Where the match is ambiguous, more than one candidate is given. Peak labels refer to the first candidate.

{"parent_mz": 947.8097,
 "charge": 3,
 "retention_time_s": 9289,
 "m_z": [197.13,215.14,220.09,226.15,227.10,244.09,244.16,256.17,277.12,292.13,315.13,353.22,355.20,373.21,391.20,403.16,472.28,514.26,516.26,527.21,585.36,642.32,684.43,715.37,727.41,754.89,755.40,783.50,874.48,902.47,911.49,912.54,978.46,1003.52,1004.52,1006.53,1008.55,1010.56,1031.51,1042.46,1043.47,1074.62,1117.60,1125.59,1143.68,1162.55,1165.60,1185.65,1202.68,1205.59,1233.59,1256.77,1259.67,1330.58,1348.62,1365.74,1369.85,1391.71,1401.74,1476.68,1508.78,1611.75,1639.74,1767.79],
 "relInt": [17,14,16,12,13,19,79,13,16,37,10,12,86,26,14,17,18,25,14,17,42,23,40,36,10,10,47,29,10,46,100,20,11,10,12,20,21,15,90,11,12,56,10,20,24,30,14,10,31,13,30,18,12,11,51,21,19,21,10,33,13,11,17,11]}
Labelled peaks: [(244.16, "y(2)"), (373.21, "y(3)"), (472.28, "y(4)"), (585.36, "y(5)"), (684.43, "y(6)"), (783.50, "y(7)"), (1074.62, "y(9)"), (1202.68, "y(10)"), (1365.74, "y(11)"), (514.26, "b(4)"), (642.32, "b(5)"), (755.40, "b(6)"), (902.47, "b(7)"), (1031.51, "b(8)"), (516.26, "b(8)++"), (1162.55, "b(9)"), (1233.59, "b(10)"), (1348.62, "b(11)"), (1476.68, "b(12)"), (1639.74, "b(13)"), (1767.79, "b(14)"), (226.15, "y(2)-H2O"), (355.20, "y(3)-H2O"), (1185.65, "y(10)-NH3"), (727.41, "a(6)"), (874.48, "a(7)"), (1003.52, "a(8)"), (1205.59, "a(10)"), (1611.75, "a(13)"), (227.10, "internal EP"), (244.09, "internal DQ"), (277.12, "internal FE"), (292.13, "internal QY"), (315.13, "internal ADQ"), (391.20, "internal YQV"), (1004.52, "a(8) M+1")]
Suggested sequence: ERLDQLFEMADQYQYQVVLVEPK [almost certain]
Modified residues: none | Molecular formula: C128H197N31O40S | Calculated mass: 2840.4055 Da | Share of listed intensity explained: 66% | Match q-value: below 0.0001 | Protein match: 2',3'-cyclic-nucleotide 3'-phosphodiesterase (Cnp, P16330) | Location: 128-150 | Neutral mass: 2840.407 Da | Order taken from the database: E1-D4, Y15-Q16, P22-K23

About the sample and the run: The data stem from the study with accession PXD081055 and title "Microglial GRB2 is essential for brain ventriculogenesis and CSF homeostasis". Taxon: Mus musculus. The study asks how loss of the adaptor protein GRB2 in microglia affects brain development and cerebrospinal fluid homeostasis. Whole brains from control (Grb2 fl/fl) mice and hydrocephalic mice with microglia-specific Grb2 deletion (Cx3cr1-Cre Grb2 fl/fl) were compared by label-free proteomics. Recorded for this sample: material: whole brain; genotype: wild type (Grb2 fl/fl control). Protease for the digest: trypsin. MS2 spectra: HCD, acquired on Q Exactive Plus.